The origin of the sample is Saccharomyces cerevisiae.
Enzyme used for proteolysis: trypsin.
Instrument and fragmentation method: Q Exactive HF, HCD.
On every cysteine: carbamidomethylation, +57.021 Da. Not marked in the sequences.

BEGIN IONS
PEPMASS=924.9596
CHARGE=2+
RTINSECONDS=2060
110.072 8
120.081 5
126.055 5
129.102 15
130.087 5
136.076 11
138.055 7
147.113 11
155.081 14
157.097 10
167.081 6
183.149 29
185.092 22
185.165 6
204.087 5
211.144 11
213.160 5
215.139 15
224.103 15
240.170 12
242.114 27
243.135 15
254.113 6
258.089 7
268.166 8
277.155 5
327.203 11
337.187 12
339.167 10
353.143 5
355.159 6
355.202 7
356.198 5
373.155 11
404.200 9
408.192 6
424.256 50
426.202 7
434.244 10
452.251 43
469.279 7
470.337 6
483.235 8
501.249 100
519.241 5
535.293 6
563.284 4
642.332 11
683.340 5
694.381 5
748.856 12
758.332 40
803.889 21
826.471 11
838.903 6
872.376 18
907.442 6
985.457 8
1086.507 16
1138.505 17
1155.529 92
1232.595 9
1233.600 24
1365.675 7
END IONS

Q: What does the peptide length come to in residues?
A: Length: 17 residues.

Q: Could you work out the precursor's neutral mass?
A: 1847.905 Da. Working: subtract the proton mass 1.00728 from the m/z, then multiply by 2.

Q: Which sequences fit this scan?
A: LEPSGPIS[Dehydrated]TINPCPPCK
Probability: 0.90
Runners-up: -

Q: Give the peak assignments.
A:
- y1-18, 129.10
- y1-17, 130.09
- y1, 147.11
- internal GP, 155.08
- internal PS-28, 157.10
- internal PS-18, 167.08
- internal PI-28, 183.15
- internal PS, 185.09
- internal PI, 211.14
- a2, 215.14
- internal PSG-18, 224.10
- internal PSG, 242.11
- b2, 243.14
- internal PC, 258.09
- internal GPI, 268.17
- internal GPIS[Dehydrated], 337.19
- internal PSGP, 339.17
- y3, 404.20
- internal PSGPI, 452.25
- y4-18, 483.24
- y4, 501.25
- b6-18, 563.28
- y12^2, 683.34
- b7, 694.38
- y6, 758.33
- y15^2, 803.89
- y7, 872.38
- y8, 985.46
- y9, 1086.51
- y10-17, 1138.51
- y10, 1155.53
- y12, 1365.68

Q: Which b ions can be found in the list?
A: b2 and b7.

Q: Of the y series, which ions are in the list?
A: y1, y3, y4, y6, y7, y8, y9, y10, y12 and y15.